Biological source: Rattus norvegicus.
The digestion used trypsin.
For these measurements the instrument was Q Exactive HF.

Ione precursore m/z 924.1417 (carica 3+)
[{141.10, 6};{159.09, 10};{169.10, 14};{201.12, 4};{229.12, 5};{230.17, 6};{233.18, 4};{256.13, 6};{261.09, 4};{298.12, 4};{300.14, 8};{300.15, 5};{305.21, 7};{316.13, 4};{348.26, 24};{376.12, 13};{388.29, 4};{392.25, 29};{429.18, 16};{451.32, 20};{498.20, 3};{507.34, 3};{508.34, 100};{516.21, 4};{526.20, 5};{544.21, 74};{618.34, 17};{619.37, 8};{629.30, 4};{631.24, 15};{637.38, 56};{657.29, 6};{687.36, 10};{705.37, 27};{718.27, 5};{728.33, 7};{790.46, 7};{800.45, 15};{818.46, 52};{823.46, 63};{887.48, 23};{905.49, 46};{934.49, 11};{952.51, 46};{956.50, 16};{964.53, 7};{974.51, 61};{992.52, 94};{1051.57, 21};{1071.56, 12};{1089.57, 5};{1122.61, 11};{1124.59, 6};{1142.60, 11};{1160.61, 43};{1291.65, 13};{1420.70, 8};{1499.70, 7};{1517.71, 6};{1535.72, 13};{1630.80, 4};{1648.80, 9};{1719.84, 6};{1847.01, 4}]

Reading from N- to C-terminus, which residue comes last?
Lysine (K).

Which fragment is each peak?
508.34 y2; 992.52 b7; 544.21 PAMED internal; 823.46 y4; 974.51 b7-H2O; 637.38 y3; 818.46 b5; 905.49 b6; 952.51 y5; 1160.61 b9; 392.25 b1; 705.37 b4; 887.48 b6-H2O; 1051.57 y6; 451.32 y1; 618.34 b3; 429.18 PAME internal; 800.45 b5-H2O; 169.10 PA internal; 1535.72 b12; 376.12 MED internal; 1291.65 b10; 1071.56 b8-H2O; 1122.61 y7; 934.49 y5-H2O; 1142.60 b9-H2O; 687.36 b4-H2O; 159.09 W immonium; 1648.80 b13; 1420.70 b11; 300.14 PAM internal; 619.37 y3-H2O; 790.46 a5; 964.53 a7; 305.21 whole tag; 657.29 PAMEDL internal; 1719.84 b14; 1517.71 b12-H2O; 256.13 SPA internal; 141.10 PA-CO internal; 300.15 DLA internal; 229.12 DL internal; 1089.57 b8; 298.12 EW-H2O internal; 261.09 ME internal; 316.13 EW internal; 201.12 SL internal; 1630.80 b13-H2O

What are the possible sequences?
(tmtpro)-SPESLSSPAMEDLAVEWEGK(tmtpro) [high]

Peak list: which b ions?
b1, b3, b4, b5, b6, b7, b8, b9, b10, b11, b12, b13 and b14.

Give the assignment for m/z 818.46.
The peak at m/z 818.46 belongs to b5, i.e. the first 5 residues (SPESL), charge 1+.

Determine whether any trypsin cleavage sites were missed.
Zero.

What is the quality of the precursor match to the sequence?
The m/z should be 924.1415 in theory, so the error is +0.2 ppm.